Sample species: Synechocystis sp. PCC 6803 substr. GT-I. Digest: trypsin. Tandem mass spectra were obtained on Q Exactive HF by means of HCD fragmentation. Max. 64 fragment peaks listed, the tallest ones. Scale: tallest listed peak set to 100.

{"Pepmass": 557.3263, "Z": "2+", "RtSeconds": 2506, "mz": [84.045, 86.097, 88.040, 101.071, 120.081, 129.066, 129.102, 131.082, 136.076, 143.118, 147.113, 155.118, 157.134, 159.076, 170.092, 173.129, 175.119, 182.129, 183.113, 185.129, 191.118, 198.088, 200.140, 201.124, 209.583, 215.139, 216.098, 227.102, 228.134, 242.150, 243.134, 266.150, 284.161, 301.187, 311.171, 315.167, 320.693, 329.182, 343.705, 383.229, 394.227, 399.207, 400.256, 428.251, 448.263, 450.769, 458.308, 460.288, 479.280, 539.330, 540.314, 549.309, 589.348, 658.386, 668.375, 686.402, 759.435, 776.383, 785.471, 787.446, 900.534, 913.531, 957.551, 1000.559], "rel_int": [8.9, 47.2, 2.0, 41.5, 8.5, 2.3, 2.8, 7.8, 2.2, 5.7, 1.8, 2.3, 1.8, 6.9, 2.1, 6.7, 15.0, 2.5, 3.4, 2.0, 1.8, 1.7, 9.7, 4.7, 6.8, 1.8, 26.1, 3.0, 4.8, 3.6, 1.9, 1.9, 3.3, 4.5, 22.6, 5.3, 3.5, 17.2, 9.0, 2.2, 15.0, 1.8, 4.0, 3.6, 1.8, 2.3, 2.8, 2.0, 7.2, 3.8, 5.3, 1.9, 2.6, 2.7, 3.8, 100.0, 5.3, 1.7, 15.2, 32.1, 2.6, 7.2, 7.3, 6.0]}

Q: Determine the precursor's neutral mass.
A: The expression (m/z − 1.00728) × 2 evaluates to 1112.638 Da.

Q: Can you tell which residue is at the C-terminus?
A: Residue: arginine (R).

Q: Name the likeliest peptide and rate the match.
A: ISQVPMAVLR - 99%

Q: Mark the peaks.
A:
  84.045 Imm-Q-NH3
  86.097 Imm-L/I
  101.071 Imm-Q
  173.129 a2
  175.119 y1
  183.113 b2-H2O
  198.088 internal-SQ-H2O
  200.140 internal-QV-CO
  201.124 b2
  216.098 internal-SQ
  228.134 internal-QV
  301.187 a3
  311.171 b3-H2O
  315.167 internal-SQV
  329.182 b3
  343.705 y6++
  399.207 internal-VPMA
  400.256 a4
  428.251 b4
  458.308 y4
  589.348 y5
  686.402 y6
  785.471 y7
  913.531 y8
  1000.559 y9

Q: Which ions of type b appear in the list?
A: b2, b3 and b4.

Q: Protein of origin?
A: Photosystem II assembly factor Ycf39 (ycf39, P74429), residues 227 to 236.

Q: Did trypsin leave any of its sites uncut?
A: It has none.